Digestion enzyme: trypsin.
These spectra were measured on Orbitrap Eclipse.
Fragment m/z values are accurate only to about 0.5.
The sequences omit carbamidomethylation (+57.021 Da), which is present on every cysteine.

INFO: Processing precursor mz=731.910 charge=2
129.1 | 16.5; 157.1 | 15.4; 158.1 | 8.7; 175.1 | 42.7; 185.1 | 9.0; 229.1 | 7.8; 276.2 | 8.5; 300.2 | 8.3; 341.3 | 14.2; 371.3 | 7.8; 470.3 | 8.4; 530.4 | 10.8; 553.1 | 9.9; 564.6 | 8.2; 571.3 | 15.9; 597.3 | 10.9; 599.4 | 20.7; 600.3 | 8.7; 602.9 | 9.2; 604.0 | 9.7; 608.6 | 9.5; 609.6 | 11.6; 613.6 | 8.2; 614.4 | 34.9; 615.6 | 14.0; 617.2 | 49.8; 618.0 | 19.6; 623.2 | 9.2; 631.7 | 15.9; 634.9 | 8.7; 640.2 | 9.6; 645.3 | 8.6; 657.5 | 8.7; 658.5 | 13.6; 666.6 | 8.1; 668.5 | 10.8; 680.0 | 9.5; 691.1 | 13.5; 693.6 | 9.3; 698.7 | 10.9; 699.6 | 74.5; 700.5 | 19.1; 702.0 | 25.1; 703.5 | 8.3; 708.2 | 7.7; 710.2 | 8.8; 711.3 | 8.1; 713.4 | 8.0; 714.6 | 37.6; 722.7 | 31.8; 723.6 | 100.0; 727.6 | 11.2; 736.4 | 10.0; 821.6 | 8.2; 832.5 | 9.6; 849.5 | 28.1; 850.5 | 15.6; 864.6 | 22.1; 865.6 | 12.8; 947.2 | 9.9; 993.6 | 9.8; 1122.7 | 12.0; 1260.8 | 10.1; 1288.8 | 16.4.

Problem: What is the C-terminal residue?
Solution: Arginine, i.e. R.

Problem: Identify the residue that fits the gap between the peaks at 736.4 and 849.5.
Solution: The separation is 113.1, consistent with leucine or isoleucine (L/I) at residue mass 113.1.

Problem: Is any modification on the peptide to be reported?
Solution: None.

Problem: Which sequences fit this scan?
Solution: AIREEHLPLSAAR
Reliability: 99%

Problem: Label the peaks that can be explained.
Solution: 175.1 = y1+ | 614.4 = y6+ | 727.6 = y7+ | 864.6 = y8+ | 993.6 = y9+ | 1122.7 = y10+ | 640.2 = y11++ | 185.1 = b2+ | 341.3 = b3+ | 470.3 = b4+ | 599.4 = b5+ | 736.4 = b6+ | 849.5 = b7+ | 1288.8 = b12+ | 229.1 = y2-NH3+ | 832.5 = b7-NH3+ | 571.3 = a5+ | 157.1 = a2+ or y1-H2O+ | 722.7 = precursor-H2O++ | 600.3 = b5+ iso1 | 615.6 = y6+ iso1 | 850.5 = b7+ iso1 | 865.6 = y8+ iso1